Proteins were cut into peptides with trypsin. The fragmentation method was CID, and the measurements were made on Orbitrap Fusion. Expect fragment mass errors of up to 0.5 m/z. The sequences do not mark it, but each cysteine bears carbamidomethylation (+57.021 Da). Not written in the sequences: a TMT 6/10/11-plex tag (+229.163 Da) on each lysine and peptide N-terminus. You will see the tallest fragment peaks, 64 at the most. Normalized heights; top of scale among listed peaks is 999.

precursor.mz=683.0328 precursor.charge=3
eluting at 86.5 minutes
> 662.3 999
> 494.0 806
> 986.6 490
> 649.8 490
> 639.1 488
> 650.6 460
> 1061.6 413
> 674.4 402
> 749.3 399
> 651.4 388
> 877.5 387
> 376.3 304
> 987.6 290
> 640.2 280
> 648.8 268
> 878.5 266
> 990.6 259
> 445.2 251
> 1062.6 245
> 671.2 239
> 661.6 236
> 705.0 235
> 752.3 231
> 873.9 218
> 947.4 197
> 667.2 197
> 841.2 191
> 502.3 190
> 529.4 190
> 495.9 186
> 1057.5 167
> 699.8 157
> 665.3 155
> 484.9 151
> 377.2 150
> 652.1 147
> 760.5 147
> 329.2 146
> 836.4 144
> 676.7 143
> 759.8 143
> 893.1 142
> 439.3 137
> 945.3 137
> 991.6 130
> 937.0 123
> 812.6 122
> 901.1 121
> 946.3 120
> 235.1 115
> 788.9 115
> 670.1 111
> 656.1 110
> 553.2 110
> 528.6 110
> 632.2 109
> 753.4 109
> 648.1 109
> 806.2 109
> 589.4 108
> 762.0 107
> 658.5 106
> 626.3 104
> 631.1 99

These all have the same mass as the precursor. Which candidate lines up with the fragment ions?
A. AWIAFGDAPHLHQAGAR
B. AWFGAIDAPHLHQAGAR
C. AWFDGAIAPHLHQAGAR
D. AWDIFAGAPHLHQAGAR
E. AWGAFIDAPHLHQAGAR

Choose C, AWFDGAIAPHLHQAGAR. Matched b and y ions: 17 for A, 17 for B, 20 for C, 17 for D and 17 for E.

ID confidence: 0.99
Fragment ions:
445.2: y8^2+
494.0: y9^2+
502.3: y5
529.4: y10^2+
649.8: y13^2+
705.0: b11^2+
749.3: b4
752.3: y7
753.4: y7 13C
873.9: y16^2+
877.5: b6
878.5: b6 13C
937.0: b16^2+
986.6: y9
987.6: y9 13C
990.6: b7
991.6: b7 13C
1057.5: y10
1061.6: b8
1062.6: b8 13C